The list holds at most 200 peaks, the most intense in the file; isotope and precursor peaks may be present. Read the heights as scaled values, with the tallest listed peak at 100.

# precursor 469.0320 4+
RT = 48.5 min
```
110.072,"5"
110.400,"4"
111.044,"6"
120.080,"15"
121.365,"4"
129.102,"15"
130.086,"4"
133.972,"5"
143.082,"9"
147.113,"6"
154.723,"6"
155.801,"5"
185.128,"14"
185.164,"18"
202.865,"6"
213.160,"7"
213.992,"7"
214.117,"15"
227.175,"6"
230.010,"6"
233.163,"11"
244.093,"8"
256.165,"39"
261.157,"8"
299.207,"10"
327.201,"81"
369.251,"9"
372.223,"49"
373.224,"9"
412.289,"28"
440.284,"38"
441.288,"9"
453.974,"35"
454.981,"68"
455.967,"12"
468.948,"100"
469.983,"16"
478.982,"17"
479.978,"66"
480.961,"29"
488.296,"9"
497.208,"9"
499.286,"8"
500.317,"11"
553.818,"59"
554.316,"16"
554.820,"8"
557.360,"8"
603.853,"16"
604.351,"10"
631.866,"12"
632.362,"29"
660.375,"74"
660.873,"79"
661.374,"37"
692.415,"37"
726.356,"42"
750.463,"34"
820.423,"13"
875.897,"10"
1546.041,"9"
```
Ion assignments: 147.113 y1 | 372.223 y4 | 500.317 y5 | 750.463 y7 | 553.818 y10(2+) | 631.866 y12(2+) | 660.375 y13(2+) | 185.128 b2 | 256.165 b3 | 327.201 b4 | 440.284 b5 | 129.102 y1-18 | 130.086 y1-17 | 299.207 a4 | 412.289 a5 | 214.117 internal AAA | 369.251 internal AAIL | 110.072 Imm-H | 373.224 y4 M+1 | 441.288 b5 M+1 | 554.316 y10(2+) M+1 | 554.820 y10(2+) M+2 | 632.362 y12(2+) M+1 | 660.873 y13(2+) M+1 | 661.374 y13(2+) M+2
Leading candidate: LAAAILGGVDQIHIKPGAK isolated at M+1
Assignment confidence: 90%
Formula: C85H146N24O23
Explained intensity: 52%
Organism: Homo sapiens
Measured neutral mass: 1872.099 Da (M+1 peak)
Order not shown by the fragments: L1-A2, G8-V9, D10-I12, H13-I14, P16-A18

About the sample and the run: Sample source (organism): Homo sapiens. Enzymatic digestion was performed using trypsin. Fragmentation by HCD.